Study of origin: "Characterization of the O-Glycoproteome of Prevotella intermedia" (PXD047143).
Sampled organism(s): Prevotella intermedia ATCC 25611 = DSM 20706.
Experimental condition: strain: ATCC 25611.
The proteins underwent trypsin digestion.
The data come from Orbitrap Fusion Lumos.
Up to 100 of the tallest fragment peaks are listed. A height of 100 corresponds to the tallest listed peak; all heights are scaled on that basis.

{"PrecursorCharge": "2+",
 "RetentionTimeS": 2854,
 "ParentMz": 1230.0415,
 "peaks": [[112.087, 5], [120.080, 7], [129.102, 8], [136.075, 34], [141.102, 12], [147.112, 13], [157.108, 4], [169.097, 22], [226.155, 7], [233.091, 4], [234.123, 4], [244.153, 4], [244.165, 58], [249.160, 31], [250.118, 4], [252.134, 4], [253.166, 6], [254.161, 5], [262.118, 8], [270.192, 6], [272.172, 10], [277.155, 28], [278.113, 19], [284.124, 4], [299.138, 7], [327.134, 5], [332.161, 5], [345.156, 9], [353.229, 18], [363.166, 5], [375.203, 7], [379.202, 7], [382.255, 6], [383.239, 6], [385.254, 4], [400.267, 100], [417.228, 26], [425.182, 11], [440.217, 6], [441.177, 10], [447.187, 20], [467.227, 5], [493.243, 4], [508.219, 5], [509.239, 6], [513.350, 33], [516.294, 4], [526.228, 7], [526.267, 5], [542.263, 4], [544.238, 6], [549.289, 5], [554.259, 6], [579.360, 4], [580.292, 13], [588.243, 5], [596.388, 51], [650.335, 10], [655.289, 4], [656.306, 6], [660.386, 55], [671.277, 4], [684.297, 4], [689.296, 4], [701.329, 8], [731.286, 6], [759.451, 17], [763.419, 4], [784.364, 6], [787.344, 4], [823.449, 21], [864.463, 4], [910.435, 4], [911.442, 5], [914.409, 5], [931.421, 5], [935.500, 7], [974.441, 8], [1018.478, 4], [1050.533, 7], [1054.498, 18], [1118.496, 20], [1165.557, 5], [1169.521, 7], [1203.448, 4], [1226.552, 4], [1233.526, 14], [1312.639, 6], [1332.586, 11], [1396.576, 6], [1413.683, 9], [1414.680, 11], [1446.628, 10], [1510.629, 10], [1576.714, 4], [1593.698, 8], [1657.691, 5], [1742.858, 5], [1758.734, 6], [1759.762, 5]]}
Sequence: IYYNFTFNYDGSC[+47.9847]YM[+15.9949]LRPK
Confidence in the match: very likely, 90%
Other contenders: none
Modified residues: trioxidation on C13 and oxidation on M15; Calculated mass: 2458.0610 Da; Intensity explained: 72%; Cleavages seen: 16 of 18
Annotated peaks: 112.087: Imm-R-NH3 | 120.080: Imm-F | 129.102: y1-H2O | 136.075: Imm-Y | 147.112: y1 | 226.155: y2-H2O | 234.123: int NF-CO | 244.165: y2 | 249.160: a2 | 250.118: int YN-CO | 254.161: int RP | 262.118: int NF | 270.192: int LR | 277.155: b2 | 278.113: int YN | 299.138: int YY-CO | 327.134: int YY | 345.156: int NFT-H2O | 363.166: int NFT | 382.255: y3-H2O | 383.239: y3-NH3 | 400.267: y3 | 417.228: int M[+15.9949]LR | 425.182: int YNF | 440.217: b3 | 441.177: int YYN | 513.350: y4 | 526.228: int YNFT | 526.267: a4 | 554.259: b4 | 580.292: int YM[+15.9949]LR | 588.243: int YYNF | 596.388: y5-CH4SO | 660.386: y5 | 684.297: b5-NH3 | 701.329: b5 | 759.451: y6-CH4SO | 784.364: b6-H2O | 823.449: y6 | 974.441: y7 | 1054.498: y9-CH4SO | 1118.496: y9 | 1169.521: y10-CH4SO | 1226.552: b9 | 1233.526: y10 | 1332.586: y11-CH4SO | 1396.576: y11 | 1446.628: y12-CH4SO | 1510.629: y12 | 1593.698: y13-CH4SO | 1657.691: y13 | 1758.734: y14